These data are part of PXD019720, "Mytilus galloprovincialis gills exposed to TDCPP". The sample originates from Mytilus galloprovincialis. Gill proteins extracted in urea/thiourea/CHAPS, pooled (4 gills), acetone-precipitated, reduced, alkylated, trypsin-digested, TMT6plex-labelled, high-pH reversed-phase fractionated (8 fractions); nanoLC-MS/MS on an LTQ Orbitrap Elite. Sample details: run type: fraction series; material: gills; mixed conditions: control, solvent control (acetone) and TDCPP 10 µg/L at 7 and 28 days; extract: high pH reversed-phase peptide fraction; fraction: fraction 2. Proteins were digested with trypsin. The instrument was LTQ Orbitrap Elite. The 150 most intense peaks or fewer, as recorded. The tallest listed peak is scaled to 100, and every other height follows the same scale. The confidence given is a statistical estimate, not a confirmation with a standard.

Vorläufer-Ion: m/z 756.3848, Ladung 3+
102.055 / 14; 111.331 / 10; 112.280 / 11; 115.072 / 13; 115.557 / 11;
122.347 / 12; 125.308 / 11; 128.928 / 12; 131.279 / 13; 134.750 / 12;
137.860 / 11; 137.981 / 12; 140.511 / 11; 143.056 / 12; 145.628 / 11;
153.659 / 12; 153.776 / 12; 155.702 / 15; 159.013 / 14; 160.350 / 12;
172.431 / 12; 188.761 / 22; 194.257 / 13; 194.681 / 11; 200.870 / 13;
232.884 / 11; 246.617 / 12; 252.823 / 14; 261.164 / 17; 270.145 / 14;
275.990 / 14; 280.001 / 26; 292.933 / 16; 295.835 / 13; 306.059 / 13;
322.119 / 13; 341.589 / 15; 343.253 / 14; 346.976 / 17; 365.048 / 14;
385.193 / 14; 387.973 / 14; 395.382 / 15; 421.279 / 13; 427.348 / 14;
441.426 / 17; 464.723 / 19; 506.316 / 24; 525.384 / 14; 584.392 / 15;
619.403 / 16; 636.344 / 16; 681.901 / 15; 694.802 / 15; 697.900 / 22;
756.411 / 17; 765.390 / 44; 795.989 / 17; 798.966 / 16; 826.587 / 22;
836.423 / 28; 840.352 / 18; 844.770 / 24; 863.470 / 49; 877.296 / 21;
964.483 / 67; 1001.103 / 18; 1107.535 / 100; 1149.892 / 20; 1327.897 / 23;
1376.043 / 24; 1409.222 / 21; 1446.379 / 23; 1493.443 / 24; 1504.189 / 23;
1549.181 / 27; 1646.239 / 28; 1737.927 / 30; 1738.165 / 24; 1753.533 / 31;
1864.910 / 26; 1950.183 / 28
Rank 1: [TMT6plex]-LYLEDEDPVQAEAYINR - 0.99
Mods: a TMT 6/10/11-plex tag on the N-terminus
Elemental formula: C98[13C]4H156N23[15N]O34
Calculated monoisotopic mass: 2266.1320 Da
Explained intensity: 24%
Backbone bonds with an ion: 9 of 16
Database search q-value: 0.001
Residues the ladder does not order: E4-D5, E6-D7, P8-V9, A13-R17
Marked peaks: 102.06 is immonium E | 343.25 is b1 | 506.32 is b2 | 619.40 is b3 | 636.34 is y5 | 765.39 is y6 | 836.42 is y7 | 863.47 is b5 | 964.48 is y8 | 1107.54 is b7